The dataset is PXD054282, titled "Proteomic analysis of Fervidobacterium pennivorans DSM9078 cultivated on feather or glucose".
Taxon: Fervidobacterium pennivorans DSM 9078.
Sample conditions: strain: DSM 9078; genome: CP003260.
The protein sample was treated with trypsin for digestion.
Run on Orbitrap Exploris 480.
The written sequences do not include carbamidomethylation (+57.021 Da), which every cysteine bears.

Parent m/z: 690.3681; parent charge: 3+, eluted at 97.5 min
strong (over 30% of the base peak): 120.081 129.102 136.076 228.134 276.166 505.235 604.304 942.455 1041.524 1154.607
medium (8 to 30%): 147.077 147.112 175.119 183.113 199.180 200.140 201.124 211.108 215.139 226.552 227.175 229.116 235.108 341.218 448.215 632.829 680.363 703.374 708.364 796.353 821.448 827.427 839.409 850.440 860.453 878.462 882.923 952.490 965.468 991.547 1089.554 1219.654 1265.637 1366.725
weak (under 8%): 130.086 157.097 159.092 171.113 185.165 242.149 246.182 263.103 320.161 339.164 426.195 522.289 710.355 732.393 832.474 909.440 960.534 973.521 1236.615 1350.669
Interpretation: KLLSEYGSLLDFVVGGDTR
ID confidence: almost certain
Mods: none
Chemical formula: C93H149N23O30
Precursor error: -0.8 ppm
Explained intensity: 35%
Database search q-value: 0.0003
Protein match: 4-diphosphocytidyl-2-methyl-D-erythritol synthase (Ferpe_0605, H9UB42)
Protein positions: 68-86
Peak labels:
| m/z | ion |
|---|---|
| 120.08 | imm(F) |
| 604.30 | y6 |
| 276.17 | y2 |
| 505.24 | y5 |
| 136.08 | imm(Y) |
| 1219.65 | b11 |
| 991.55 | b9 |
| 703.37 | y7 |
| 175.12 | y1 |
| 878.46 | b8 |
| 850.44 | y8 |
| 965.47 | y9 |
| 860.45 | b8-H2O |
| 1366.73 | b12 |
| 448.22 | y4 |